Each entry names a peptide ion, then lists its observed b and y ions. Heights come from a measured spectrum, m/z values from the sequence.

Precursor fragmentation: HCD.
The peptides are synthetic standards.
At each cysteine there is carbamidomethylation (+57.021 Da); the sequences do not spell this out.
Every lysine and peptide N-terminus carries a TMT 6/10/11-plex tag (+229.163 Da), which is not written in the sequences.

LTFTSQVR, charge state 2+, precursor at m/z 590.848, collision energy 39
(175.119 100) [y1+]
(274.187 10) [y2+]
(343.254 44) [b1+]
(402.246 7) [y3+]
(444.302 35) [b2+]
(489.278 11) [y4+]
(590.326 13) [y5+]
(692.418 35) [b4+]
(737.394 19) [y6+]
(779.450 24) [b5+]
(838.442 43) [y7+]
(907.509 28) [b6+]

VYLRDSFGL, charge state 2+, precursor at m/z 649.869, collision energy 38
(132.102 15) [y1+]
(189.123 46) [y2+]
(329.239 62) [b1+]
(336.192 8) [y3+]
(381.247 31) [b4++]
(438.761 100) [b5++]
(482.277 23) [b6++]
(492.302 46) [b2+]
(555.811 15) [b7++]
(584.322 23) [b8++]
(605.386 46) [b3+]
(694.352 8) [y6+]
(807.436 15) [y7+]
(970.499 77) [y8+]

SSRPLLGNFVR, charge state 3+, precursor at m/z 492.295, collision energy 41
(175.119 100) [y1+]
(274.187 5) [y2+]
(280.671 16) [b3++]
(317.202 13) [b1+]
(353.206 1) [y6++]
(385.740 6) [b5++]
(404.234 21) [b2+]
(421.256 23) [y3+]
(442.282 4) [b6++]
(458.274 4) [y8++]
(470.793 15) [b7++]
(527.814 68) [b8++]
(535.299 7) [y4+]
(536.325 3) [y9++]
(560.335 4) [b3+]
(579.841 4) [y10++]
(592.320 50) [y5+]
(601.348 7) [b9++]
(705.404 40) [y6+]
(818.488 13) [y7+]
(915.541 39) [y8+]
(940.578 3) [b7+]
(1054.621 10) [b8+]

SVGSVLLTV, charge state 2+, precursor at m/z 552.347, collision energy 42
(118.086 6) [y1+]
(219.134 28) [y2+]
(317.202 10) [b1+]
(416.271 7) [b2+]
(473.292 10) [b3+]
(560.324 69) [b4+]
(631.403 31) [y6+]
(659.393 100) [b5+]
(772.477 46) [b6+]
(885.561 3) [b7+]

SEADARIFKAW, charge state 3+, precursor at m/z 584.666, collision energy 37
(205.097 3) [y1+]
(276.134 1) [y2+]
(317.202 2) [b1+]
(430.227 2) [b6++]
(446.245 5) [b2+]
(517.282 7) [b3+]
(560.845 100) [y7++]
(632.309 81) [b4+]
(633.392 3) [y3+]
(653.877 2) [y9++]
(703.346 3) [b5+]
(718.398 1) [y10++]
(780.461 12) [y4+]
(893.545 8) [y5+]
(1435.790 2) [y10+]

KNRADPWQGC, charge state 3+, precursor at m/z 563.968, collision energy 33
(179.048 26) [y1+]
(236.070 23) [y2+]
(364.129 4) [y3+]
(429.290 2) [b3++]
(464.808 1) [b4++]
(522.322 100) [b5++]
(570.848 5) [b6++]
(647.261 8) [y5+]
(663.888 16) [b7++]
(727.917 16) [b8++]
(756.428 7) [b9++]

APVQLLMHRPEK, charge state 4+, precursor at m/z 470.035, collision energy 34
(299.182 4) [y5+++]
(301.207 74) [b1+]
(301.689 1) [y3++]
(342.862 4) [y6+++]
(376.276 5) [y1+]
(379.740 7) [y4++]
(380.557 4) [y7+++]
(398.260 10) [b2+]
(418.251 2) [y8+++]
(448.269 41) [y5++]
(497.328 66) [b3+]
(513.789 92) [y6++]
(570.331 100) [y7++]
(602.371 20) [y3+]
(625.387 47) [b4+]
(626.873 77) [y8++]
(690.903 16) [y9++]
(738.471 12) [b5+]
(740.437 2) [y10++]
(851.555 2) [b6+]

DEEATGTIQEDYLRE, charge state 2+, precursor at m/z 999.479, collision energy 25
(304.162 6) [y2+]
(345.197 34) [b1+]
(417.246 4) [y3+]
(474.240 22) [b2+]
(580.309 100) [y4+]
(603.282 31) [b3+]
(674.319 21) [b4+]
(695.336 22) [y5+]
(775.367 15) [b5+]
(824.378 6) [y6+]
(832.389 3) [b6+]
(925.952 44) [b14++]
(933.436 10) [b7+]
(952.437 10) [y7+]
(1046.520 11) [b8+]
(1065.521 6) [y8+]
(1166.569 4) [y9+]
(1174.579 6) [b9+]
(1223.590 9) [y10+]
(1303.621 9) [b10+]
(1324.638 4) [y11+]
(1395.675 9) [y12+]
(1418.648 24) [b11+]
(1524.718 4) [y13+]

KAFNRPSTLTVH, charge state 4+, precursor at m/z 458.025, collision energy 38
(156.077 100) [y1+]
(255.145 5) [y2+]
(294.218 4) [b1++]
(329.736 5) [b2++]
(356.193 1) [y3+]
(359.231 3) [b5+++]
(403.270 5) [b3++]
(420.592 1) [b7+++]
(454.275 8) [b8+++]
(460.292 6) [b4++]
(491.970 10) [b9+++]
(525.652 16) [b10+++]
(538.342 3) [b5++]
(558.675 3) [b11+++]
(680.909 5) [b8++]
(737.451 6) [b9++]
(787.975 5) [b10++]